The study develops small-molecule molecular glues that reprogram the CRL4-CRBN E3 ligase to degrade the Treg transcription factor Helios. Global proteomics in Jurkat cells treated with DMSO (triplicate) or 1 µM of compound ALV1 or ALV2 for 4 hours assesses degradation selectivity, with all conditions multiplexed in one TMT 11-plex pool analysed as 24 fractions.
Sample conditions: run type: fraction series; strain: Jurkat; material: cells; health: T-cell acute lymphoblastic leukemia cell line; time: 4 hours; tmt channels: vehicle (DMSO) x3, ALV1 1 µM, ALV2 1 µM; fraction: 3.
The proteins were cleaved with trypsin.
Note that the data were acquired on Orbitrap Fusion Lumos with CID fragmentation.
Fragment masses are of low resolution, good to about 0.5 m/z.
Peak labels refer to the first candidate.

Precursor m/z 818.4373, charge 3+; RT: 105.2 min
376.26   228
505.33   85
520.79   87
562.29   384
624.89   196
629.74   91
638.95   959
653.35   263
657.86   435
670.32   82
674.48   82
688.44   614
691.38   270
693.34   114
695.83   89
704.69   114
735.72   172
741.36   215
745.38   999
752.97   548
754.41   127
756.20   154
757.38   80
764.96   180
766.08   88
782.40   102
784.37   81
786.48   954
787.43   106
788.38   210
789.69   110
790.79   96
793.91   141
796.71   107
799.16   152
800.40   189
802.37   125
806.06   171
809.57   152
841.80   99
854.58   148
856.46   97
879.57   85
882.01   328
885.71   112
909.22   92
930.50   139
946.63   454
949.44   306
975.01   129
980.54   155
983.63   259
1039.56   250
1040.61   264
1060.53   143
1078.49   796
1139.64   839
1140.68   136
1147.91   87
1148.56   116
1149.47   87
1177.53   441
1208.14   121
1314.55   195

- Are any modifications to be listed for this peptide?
  Yes, the peptide is modified: a TMT 6/10/11-plex tag on the N-terminus and a TMT 6/10/11-plex tag on K19.

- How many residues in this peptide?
  It contains 19 residues.

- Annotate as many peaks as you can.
  376.26,y(1) +K[TMT6plex]
505.33,y(2) +E
562.29,y(3) +G
691.38,y(4) +E
949.44,y(6) +EE
1078.49,y(7) +E
1177.53,y(8) +V
1314.55,y(9) +H
657.86,y(9)++
735.72,y(11)++ +GV
800.40,y(12)++ +E
670.32,b(5)
741.36,b(6) +A
854.58,b(7) +L
983.63,b(8) +E
1040.61,b(9) +G
520.79,b(9)++
1139.64,b(10) +V
638.95,b(11)++ +H
688.44,b(12)++ +V
752.97,b(13)++ +E
882.01,b(15)++ +EE
946.63,b(16)++ +E
975.01,b(17)++ +G
1039.56,b(18)++ +E
802.37,y(5)-H2O
653.35,b(5)-NH3
1140.68,b(10) iso1

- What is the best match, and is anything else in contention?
  [TMT6plex]-GVLGNALEGVHVEEEEGEK[TMT6plex] (99%)

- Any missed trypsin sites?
  No missed cleavages.

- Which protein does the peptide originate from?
  Nuclear autoantigenic sperm protein (NASP, P49321), residues 104 to 122.

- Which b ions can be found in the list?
  b5, b6, b7, b8, b9, b10, b11, b12, b13, b15, b16, b17 and b18.

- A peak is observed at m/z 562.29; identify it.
  That peak, m/z 562.29, is y(3): the last 3 residues (GEK), charge 1+.